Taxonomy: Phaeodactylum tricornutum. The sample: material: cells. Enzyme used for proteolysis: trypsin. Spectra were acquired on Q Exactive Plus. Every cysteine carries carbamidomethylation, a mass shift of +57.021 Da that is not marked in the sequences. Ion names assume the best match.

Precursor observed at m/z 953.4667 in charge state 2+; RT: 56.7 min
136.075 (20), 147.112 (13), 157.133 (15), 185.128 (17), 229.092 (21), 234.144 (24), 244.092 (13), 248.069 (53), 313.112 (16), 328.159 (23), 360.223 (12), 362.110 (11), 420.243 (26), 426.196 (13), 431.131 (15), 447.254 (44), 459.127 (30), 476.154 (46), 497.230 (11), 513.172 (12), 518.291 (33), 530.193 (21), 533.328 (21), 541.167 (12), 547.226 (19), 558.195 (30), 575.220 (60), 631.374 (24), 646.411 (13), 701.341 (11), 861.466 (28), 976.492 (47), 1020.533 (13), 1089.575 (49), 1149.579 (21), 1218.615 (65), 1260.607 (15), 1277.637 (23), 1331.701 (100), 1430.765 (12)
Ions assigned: 147.112 (y1), 360.223 (y3), 447.254 (y4), 518.291 (y5), 631.374 (y6), 861.466 (y8), 976.492 (y9), 1089.575 (y10), 1218.615 (y11), 1331.701 (y12), 1430.765 (y13), 248.069 (b2), 362.110 (b3), 476.154 (b4), 575.220 (b5), 459.127 (b4-NH3), 558.195 (b5-NH3), 547.226 (a5), 157.133 (int. LA-CO), 185.128 (int. LA), 229.092 (int. NN), 328.159 (int. NNV)
Best match: SCNNVLEIDTELASNVK
Certainty: firm
PTMs: only the fixed ones | Elemental formula: C78H132N22O31S | Theoretical neutral mass: 1904.9150 Da | Matched intensity: 72% | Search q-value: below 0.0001 | From protein: peptidylprolyl isomerase (PTTT1_LOCUS36602, A0A8J9X4R7) | Taxon: Phaeodactylum tricornutum | Measured neutral mass: 1904.919 Da | Residues whose order the peaks leave open: S1-C2, T10-E11, N15-V16